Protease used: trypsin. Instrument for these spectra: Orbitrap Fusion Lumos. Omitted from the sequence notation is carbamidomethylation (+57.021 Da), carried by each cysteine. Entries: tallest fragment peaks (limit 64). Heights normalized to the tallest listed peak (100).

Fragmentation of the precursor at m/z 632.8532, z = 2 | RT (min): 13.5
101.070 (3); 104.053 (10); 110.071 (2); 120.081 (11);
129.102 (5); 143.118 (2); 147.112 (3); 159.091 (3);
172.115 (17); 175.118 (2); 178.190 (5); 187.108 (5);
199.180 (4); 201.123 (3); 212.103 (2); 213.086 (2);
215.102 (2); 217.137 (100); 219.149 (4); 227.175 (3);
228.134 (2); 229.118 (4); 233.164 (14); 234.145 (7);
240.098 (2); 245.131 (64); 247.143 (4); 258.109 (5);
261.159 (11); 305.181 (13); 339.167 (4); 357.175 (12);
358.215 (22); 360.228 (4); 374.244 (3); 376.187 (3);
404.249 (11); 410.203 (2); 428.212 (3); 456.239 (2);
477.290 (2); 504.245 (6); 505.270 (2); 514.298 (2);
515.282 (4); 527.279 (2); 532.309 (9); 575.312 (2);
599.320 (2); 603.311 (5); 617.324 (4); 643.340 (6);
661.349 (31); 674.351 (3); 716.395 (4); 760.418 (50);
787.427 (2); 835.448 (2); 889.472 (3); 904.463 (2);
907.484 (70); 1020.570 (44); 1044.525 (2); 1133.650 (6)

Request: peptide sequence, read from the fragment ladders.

At charge 2+, a precursor m/z of 632.8532 gives a neutral mass of 1263.692 Da.

Reading from the C-terminal end, the y series starts at water plus a proton (19.018):
y1 147.112: +128.094 = K
y2 234.145: +87.033 = S
y3 305.181: +71.036 = A
y4 404.249: +99.068 = V
y5 532.309: +128.060 = Q
y6 661.349: +129.040 = E
y7 760.418: +99.069 = V
y8 907.484: +147.066 = F
y9 1020.570: +113.086 = L/I
y10 1133.650: +113.080 = L/I
MH+ minus the last y ion: 131.05 = M

b ladder, starting at 1.007 for a proton, read from the N-terminus:
b2 245.131: +244.124 = a mass that would fit F + P, or L/I + M
b3 358.215: +113.084 = L/I

The spectrum matches MLLFVEQVASK, whose calculated mass is 1263.690 Da. Note that the steps do not separate L from I.

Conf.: confident, 99%
Peak assignments:
147.112: y(1)
234.145: y(2)
305.181: y(3)
404.249: y(4)
532.309: y(5)
661.349: y(6)
760.418: y(7)
907.484: y(8)
1020.570: y(9)
1133.650: y(10)
245.131: b(2)
358.215: b(3)
129.102: y(1)-H2O
514.298: y(5)-H2O
515.282: y(5)-NH3
643.340: y(6)-H2O
889.472: y(8)-H2O
217.137: a(2)
199.180: int(LL-CO)
201.123: int(VE-CO)
219.149: int(FV-CO)
227.175: int(LL)
228.134: int(QV)
229.118: int(VE)
233.164: int(LF-CO)
240.098: int(EQ-H2O)
247.143: int(FV)
258.109: int(EQ)
261.159: int(LF)
339.167: int(VEQ-H2O)
357.175: int(VEQ)
360.228: int(LFV)
374.244: int(LLF)
376.187: int(FVE)
428.212: int(EQVA)
504.245: int(FVEQ)
101.070: imm. Q
104.053: imm. M
120.081: imm. F